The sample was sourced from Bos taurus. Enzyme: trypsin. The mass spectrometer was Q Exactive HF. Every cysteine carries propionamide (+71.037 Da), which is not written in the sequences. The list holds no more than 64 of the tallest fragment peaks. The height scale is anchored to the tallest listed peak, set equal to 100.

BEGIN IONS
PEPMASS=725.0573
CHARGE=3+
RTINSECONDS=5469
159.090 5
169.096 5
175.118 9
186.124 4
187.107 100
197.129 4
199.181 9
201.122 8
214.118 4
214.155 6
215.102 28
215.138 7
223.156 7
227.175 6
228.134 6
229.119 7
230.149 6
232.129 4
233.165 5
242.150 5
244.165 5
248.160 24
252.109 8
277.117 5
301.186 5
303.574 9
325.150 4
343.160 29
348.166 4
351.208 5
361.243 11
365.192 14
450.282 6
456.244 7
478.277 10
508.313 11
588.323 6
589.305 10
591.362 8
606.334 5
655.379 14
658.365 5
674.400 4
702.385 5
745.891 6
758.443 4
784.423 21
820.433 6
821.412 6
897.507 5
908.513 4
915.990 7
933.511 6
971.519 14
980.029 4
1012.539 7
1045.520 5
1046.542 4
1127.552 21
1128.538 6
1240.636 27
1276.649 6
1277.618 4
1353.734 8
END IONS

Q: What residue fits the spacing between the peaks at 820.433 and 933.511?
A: The gap equals 113.078 and corresponds to leucine or isoleucine (L/I), which has a residue mass of 113.084.

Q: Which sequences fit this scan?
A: DVQILNHILDDIEFFITK (prob. 0.99)

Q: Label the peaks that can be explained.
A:
a2 187.107
IT-H2O internal 197.129
IL-CO internal 199.181
LD-CO internal 201.122
QI-CO internal 214.155
b2 215.102
IT internal 215.138
IL internal 227.175
VQ internal 228.134
LD internal 229.119
y2-H2O 230.149
QI internal 242.150
y2 248.160
NH internal 252.109
EF internal 277.117
b3-H2O 325.150
b3 343.160
y3 361.243
LNH internal 365.192
b4 456.244
ILNH internal 478.277
y4 508.313
y5 655.379
y12²⁺ 745.891
y6 784.423
b7 820.433
y7 897.507
y15²⁺ 915.990
b8 933.511
y16-NH3²⁺ 971.519
y16²⁺ 980.029
y8 1012.539
y9 1127.552
y10 1240.636
b11 1276.649
y11 1353.734

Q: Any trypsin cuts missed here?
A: Zero missed sites.

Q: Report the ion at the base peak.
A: That peak, m/z 187.107, is a2: the first 2 residues (DV), charge 1+, minus CO.